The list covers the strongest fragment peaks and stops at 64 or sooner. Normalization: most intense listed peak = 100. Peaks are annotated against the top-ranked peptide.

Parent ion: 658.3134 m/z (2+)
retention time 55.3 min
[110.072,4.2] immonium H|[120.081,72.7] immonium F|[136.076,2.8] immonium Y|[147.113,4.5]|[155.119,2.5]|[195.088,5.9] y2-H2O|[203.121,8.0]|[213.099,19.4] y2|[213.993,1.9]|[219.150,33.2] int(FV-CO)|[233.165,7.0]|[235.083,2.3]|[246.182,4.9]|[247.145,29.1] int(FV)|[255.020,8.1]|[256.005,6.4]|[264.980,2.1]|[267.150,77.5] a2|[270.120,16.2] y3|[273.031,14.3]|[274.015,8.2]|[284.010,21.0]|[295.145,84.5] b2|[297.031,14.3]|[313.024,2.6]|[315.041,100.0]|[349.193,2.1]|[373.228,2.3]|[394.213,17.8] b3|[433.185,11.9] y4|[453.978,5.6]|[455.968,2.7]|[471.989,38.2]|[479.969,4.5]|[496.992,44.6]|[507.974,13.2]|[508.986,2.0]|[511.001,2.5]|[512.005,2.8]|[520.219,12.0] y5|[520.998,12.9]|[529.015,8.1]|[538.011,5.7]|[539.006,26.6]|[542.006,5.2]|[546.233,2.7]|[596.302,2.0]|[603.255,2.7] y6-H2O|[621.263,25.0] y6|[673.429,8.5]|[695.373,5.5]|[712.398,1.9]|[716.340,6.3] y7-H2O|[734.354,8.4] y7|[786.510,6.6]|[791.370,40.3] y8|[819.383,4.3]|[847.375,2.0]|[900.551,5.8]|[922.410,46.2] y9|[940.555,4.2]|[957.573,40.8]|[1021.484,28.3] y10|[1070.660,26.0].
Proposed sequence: FFVMGITSYGHG
Certainty: 0.99
Modified residues: none | Chemical formula: C62H86N14O16S | Monoisotopic mass: 1314.6067 Da | Share of listed intensity explained: 52% | Backbone bonds with an ion: 9 of 11 | Species: Homo sapiens | Order taken from the database: H11-G12

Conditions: Source species: Homo sapiens. Fragmentation: HCD.